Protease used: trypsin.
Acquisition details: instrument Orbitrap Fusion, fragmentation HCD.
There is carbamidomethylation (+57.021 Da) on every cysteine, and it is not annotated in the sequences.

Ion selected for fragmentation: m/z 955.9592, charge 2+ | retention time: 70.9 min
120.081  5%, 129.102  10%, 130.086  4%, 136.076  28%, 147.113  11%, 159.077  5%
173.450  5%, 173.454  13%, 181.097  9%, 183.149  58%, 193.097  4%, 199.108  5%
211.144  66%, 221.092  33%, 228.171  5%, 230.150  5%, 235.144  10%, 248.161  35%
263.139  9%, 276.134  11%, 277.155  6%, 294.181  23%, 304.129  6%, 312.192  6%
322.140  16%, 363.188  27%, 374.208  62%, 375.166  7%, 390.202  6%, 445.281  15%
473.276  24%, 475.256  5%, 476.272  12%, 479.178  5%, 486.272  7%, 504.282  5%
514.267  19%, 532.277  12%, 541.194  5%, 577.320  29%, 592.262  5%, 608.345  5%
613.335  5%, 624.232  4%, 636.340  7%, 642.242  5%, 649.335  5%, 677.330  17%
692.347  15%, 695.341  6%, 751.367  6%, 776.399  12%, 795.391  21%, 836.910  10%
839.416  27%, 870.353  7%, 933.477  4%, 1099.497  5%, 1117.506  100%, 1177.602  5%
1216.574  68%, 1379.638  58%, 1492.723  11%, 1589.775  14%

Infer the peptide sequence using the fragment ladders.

For precursor m/z 955.9592 and charge 2+: neutral mass 1909.904 Da.

y series read C-terminus first; origin at water plus a proton (19.018):
y1 147.113: +128.095 = K
y2 248.161: +101.048 = T
y3 363.188: +115.027 = D
y4 476.272: +113.084 = L/I
y5 577.320: +101.048 = T
y6 692.347: +115.027 = D
y7 839.416: +147.069 = F
y9 1117.506: +278.090 = a gap consistent with D + Y, or F + M, or M + M(+15.99)
y10 1216.574: +99.068 = V
y11 1379.638: +163.064 = Y
y12 1492.723: +113.085 = L/I
y13 1589.775: +97.052 = P
From the last y ion up to MH+: 321.14 = an unread stretch

The b ladder begins at 1.007 (a proton) and is read from the N-terminus:
b2 221.092: +220.085 = a gap consistent with G + Y
b3 322.140: +101.048 = T
b5 532.277: +210.137 = a gap consistent with L/I + P
b6 695.341: +163.064 = Y

Reading, N- to C-terminus: [220.085 Da]TPLYV[278.090 Da]FDTLDTK (unresolved stretches are given as masses). Each L may be isoleucine.

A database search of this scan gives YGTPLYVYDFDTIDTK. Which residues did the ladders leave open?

220.085 = YG (calculated 220.085)
278.090 = YD (calculated 278.090)
Peptide mass: 1909.899 Da (calculated).

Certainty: very strong, 99%
What each peak is: 147.113 = y1, 248.161 = y2, 363.188 = y3, 476.272 = y4, 577.320 = y5, 692.347 = y6, 839.416 = y7, 1117.506 = y9, 1216.574 = y10, 1379.638 = y11, 1492.723 = y12, 1589.775 = y13, 795.391 = y13²⁺, 221.092 = b2, 322.140 = b3, 532.277 = b5, 695.341 = b6, 129.102 = y1-H2O, 130.086 = y1-NH3, 230.150 = y2-H2O, 1099.497 = y9-H2O, 836.910 = y14-H2O²⁺, 304.129 = b3-H2O, 514.267 = b5-H2O, 677.330 = b6-H2O, 776.399 = b7-H2O, 193.097 = a2, 504.282 = a5, 159.077 = internal GT, 181.097 = internal TP-H2O, 183.149 = internal PL-CO, 199.108 = internal TP, 211.144 = internal PL, 235.144 = internal YV-CO, 263.139 = internal YV, 277.155 = internal LY, 294.181 = internal TPL-H2O, 312.192 = internal TPL, 374.208 = internal PLY, 473.276 = internal PLYV, 475.256 = internal TPLY, 479.178 = internal DFDT, 541.194 = internal YDFD, 636.340 = internal PLYVY, 751.367 = internal PLYVYD, 120.081 = immonium F, 136.076 = immonium Y